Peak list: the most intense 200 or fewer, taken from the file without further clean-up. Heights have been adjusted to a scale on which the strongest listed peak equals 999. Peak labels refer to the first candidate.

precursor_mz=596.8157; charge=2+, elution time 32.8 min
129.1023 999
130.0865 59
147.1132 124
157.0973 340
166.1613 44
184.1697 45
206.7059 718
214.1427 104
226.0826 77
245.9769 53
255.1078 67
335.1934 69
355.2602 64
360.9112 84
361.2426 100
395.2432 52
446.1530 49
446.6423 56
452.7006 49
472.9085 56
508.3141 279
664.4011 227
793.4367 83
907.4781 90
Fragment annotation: a2 (129.1023); y1-NH3 (130.0865); y1 (147.1132); b2 (157.0973); y3 (361.2426); y4 (508.3141); y6 (664.4011); y7 (793.4367); y8 (907.4781)
Peptide matches:
1. GVENEGVFTLK | 99%
Elemental formula: C53H85N13O18
Precursor mass error: +2.8 ppm
Bonds covered: 7 of 10
Source protein: NADH oxidase (PF1532, Q8U0Q3)
Organism: Pyrococcus furiosus
Observed mass: 1191.617 Da
Residues whose order the peaks leave open: G1-V2, G6-V7, T9-L10

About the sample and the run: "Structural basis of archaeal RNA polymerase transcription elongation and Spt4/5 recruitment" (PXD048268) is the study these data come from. The sample material stems from Pyrococcus furiosus. Sample conditions: strain: HisOnly; material: His-tag affinity eluate from cell lysate; genotype: plasmid expressing 6xHis-tag only; treatment: pulldown bait: His-tag only (control); time: 12 hours growth; medium: half-strength SME with yeast extract, peptone, pyruvate; setting: 95 °C, anaerobic. The peptides result from digestion with trypsin. Note that the instrument was Q Exactive HF.